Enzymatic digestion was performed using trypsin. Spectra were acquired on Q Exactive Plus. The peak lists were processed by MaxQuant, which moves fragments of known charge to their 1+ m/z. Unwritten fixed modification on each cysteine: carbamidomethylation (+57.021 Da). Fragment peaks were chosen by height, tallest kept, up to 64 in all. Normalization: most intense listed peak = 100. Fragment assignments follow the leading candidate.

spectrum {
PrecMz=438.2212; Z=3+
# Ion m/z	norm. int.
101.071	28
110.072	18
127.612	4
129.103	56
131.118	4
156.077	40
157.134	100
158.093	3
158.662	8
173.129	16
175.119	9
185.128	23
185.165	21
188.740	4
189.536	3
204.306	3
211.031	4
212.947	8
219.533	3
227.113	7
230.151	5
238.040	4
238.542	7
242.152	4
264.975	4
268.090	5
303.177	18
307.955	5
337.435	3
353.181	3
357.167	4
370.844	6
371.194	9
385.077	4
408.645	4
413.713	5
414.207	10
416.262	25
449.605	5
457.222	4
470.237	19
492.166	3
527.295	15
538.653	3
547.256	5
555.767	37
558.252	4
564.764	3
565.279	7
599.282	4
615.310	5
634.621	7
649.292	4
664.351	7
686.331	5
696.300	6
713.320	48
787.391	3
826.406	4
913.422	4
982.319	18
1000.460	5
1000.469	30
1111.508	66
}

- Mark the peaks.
  y1 +H (156.077), y2 +A (227.113), y4 +DK (470.237), y5 +E (599.282), y6 +N (713.320), y6++ (357.167), y7 +I (826.406), y7++ (413.713), y8++ +S (457.222), y9 +S (1000.469), y10++ +Q (564.764), b2 +AL (185.128), y6-NH3 (696.300), y10-NH3 (1111.508), y10-H2O++ (555.767), a2 (157.134), internal-LQ (242.152), imm. Q (101.071), imm. H (110.072)

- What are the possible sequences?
  ALQSSINEDKAH
Confidence in the match: 0.99

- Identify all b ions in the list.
  b2.

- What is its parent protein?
  UPF0352 protein YejL (yejL, P0AD26), residues 64 to 75.

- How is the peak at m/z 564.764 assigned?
  You are looking at y10++ at m/z 564.764, which corresponds to the last 10 residues (QSSINEDKAH), charge 2+.